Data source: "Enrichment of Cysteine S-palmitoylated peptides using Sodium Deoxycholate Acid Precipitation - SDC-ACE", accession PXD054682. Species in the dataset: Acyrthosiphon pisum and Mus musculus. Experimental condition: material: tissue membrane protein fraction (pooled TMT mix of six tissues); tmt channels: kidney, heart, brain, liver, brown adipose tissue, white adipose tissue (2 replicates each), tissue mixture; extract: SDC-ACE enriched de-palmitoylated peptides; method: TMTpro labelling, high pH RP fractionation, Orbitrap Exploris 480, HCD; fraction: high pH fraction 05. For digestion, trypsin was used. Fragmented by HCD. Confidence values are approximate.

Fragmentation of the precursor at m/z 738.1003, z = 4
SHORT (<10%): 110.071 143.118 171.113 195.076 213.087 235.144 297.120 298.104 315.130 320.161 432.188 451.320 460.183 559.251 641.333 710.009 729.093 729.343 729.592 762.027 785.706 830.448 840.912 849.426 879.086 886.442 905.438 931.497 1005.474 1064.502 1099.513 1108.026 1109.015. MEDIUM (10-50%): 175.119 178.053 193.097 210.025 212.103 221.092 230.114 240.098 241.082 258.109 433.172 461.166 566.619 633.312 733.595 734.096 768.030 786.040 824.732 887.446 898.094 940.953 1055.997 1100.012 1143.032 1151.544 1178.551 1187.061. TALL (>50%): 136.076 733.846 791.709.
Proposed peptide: QEGYVASSTEAEMRETTMTSSTQIRR 90%
Elemental formula: C118H197N37O47S2 | Calculated monoisotopic mass: 2948.3604 Da | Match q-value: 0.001 | Source protein: Titin (Ttn, A2ASS6) | Organism: Mus musculus | Order taken from the database: Q1-E2, T9-E10, A11-E12, M13-E15, T16-R25
Fragment annotation:
mz,ion
136.076,imm. Y
143.118,int(VA-CO)
171.113,int(VA)
175.119,y1
193.097,int(GY-CO)
221.092,int(GY)
230.114,a2
240.098,b2-H2O
241.082,b2-NH3
258.109,b2
297.120,b3-H2O
298.104,b3-NH3
315.130,b3
320.161,int(GYV)
460.183,b4-H2O
461.166,b4-NH3
559.251,b5-H2O
566.619,y14(3+)
633.312,y16(3+)
641.333,y11(2+)
710.009,y18(3+)
733.595,precursor-H2O(4+)
733.846,precursor-NH3(4+)
734.096,precursor-NH3(4+) isotope
768.030,y20(3+)
791.709,y21(3+)
824.732,y22(3+)
830.448,y7-NH3
840.912,y14-NH3(2+)
849.426,y14(2+)
879.086,y23(3+)
898.094,y24(3+)
905.438,y15-NH3(2+)
931.497,y8-NH3
940.953,y16-NH3(2+)
1005.474,y17-NH3(2+)
1055.997,y18-NH3(2+)
1064.502,y18(2+)
1099.513,y19-NH3(2+)
1100.012,y19-NH3(2+) isotope
1108.026,y19(2+)
1143.032,y20-NH3(2+)
1151.544,y20(2+)
1178.551,y21-NH3(2+)
1187.061,y21(2+)